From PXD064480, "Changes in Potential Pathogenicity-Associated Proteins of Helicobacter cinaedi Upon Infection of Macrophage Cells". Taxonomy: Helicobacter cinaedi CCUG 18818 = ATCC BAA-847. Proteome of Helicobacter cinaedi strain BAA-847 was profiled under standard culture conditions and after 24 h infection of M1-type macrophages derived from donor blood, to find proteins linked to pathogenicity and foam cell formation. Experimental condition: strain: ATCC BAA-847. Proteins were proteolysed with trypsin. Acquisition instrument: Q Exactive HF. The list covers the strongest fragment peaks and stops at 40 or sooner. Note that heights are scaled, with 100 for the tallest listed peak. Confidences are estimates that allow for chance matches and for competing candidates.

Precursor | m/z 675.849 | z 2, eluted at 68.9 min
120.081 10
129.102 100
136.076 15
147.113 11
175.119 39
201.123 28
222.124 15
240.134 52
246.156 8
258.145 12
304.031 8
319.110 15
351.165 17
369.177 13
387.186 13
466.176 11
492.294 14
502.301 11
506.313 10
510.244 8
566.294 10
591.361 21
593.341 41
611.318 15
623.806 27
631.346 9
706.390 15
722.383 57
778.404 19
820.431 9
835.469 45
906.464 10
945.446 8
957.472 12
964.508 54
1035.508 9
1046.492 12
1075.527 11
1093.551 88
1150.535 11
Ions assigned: 120.081 -> immonium F; 175.119 -> y(1); 240.134 -> b(2)-H2O; 246.156 -> y(2); 258.145 -> b(2); 369.177 -> b(3)-H2O; 387.186 -> b(3); 506.313 -> y(4); 593.341 -> y(5); 722.383 -> y(6); 835.469 -> y(7); 964.508 -> y(8); 1093.551 -> y(9)
Top candidate: EKEELESFIAR
Estimated confidence: secure, 99%
Modifications: none; Calculated mass: 1349.6827 Da; Intensity explained: 49%; Backbone bonds with an ion: 8 of 10; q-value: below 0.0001; Protein match: Probable ATP-binding protein YbiT (HCBAA847_2073, A0AAI8MP28); Residues: 263-273; Organism: Helicobacter cinaedi; Order not fixed by the main ion series: E1-K2, F8-I9